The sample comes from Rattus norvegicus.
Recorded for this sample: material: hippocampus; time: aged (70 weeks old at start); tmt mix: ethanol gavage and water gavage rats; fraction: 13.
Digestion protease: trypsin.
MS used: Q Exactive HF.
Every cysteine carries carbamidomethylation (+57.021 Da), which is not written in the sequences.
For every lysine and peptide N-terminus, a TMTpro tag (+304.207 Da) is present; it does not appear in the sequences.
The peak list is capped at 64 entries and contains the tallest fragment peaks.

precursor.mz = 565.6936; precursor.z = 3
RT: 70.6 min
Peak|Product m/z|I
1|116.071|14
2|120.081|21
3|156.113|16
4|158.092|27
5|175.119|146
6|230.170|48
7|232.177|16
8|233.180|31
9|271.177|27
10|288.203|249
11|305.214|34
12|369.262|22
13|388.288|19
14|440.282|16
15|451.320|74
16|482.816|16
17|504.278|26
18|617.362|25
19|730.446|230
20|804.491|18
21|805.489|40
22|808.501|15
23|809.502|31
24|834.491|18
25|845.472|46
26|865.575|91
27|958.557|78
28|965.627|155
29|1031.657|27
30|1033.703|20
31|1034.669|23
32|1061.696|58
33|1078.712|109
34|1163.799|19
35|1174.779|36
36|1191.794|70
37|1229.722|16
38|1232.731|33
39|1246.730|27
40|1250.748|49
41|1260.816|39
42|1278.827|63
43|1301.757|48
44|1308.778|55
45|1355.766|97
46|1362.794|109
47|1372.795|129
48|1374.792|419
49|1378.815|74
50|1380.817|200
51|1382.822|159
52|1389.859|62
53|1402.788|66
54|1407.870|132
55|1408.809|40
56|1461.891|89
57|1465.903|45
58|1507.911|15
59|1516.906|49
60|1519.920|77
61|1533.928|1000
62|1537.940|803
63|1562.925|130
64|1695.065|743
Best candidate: KLDLISELR
Confidence: confident, 99%
Elemental formula: C64[13C]14H137N15[15N]4O21; Theoretical neutral mass: 1694.0588 Da; Mass error: +0.1 ppm; Explained intensity: 35%; Backbone bonds with an ion: 8 of 8; Species: Rattus norvegicus; Measured neutral mass: 1694.059 Da; Order taken from the database: none
Ions assigned: y1 = 175.119, y2 = 288.203, y4 = 504.278, y5 = 617.362, y6 = 730.446, y7 = 845.472, y8 = 958.557, b1^2 = 369.262, b3 = 965.627, b4 = 1078.712, b5 = 1191.794, b6 = 1278.827, b7 = 1407.870, y1-NH3 = 158.092, y2-NH3 = 271.177, b5-NH3 = 1174.779, b6-H2O = 1260.816, b7-H2O = 1389.859, a5 = 1163.799, precursor = 1695.065, intact tag = 305.214